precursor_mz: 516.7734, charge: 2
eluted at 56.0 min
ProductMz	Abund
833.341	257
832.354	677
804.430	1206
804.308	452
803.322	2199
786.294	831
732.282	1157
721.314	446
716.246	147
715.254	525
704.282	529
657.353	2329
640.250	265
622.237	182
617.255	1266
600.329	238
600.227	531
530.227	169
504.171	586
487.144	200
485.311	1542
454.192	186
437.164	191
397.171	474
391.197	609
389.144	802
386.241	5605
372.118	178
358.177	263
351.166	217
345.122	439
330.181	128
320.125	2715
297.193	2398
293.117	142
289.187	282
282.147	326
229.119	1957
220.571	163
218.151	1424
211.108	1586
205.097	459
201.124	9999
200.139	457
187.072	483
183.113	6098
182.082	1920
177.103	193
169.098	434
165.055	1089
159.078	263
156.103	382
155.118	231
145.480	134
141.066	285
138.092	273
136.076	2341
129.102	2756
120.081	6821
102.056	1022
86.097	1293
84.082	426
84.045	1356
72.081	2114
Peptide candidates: {"EVFGDVPAKA": "99%"}
Theoretical neutral mass: 1031.5288 Da | Precursor mass error: +3.4 ppm | Bond coverage: 7 of 9 | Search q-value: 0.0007 | Taxon: Homo sapiens | Measured neutral mass: 1031.532 Da
Matched peaks:
- imm(V), 72.081
- imm(E-H2O), 84.045
- imm(K-NH3), 84.082
- a1, 102.056
- imm(F), 120.081
- internal-PA, 169.098
- internal-FG-CO, 177.103
- y2-H2O, 200.139
- a2, 201.124
- internal-FG, 205.097
- b2-H2O, 211.108
- y2, 218.151
- b2, 229.119
- y3, 289.187
- internal-PAK, 297.193
- internal-FGD, 320.125
- b3-H2O, 358.177
- y4, 386.241
- y5, 485.311
- b5-H2O, 530.227
- y6, 600.329
- y7, 657.353
- y8, 804.430

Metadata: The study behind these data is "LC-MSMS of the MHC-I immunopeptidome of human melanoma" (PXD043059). The sample is from Homo sapiens. Recorded for this sample: extract: MHC class I immunoprecipitated peptides. Was there a digestion step? No, the peptides were measured without protease treatment. The experiment used orbitrap as its mass spectrometer.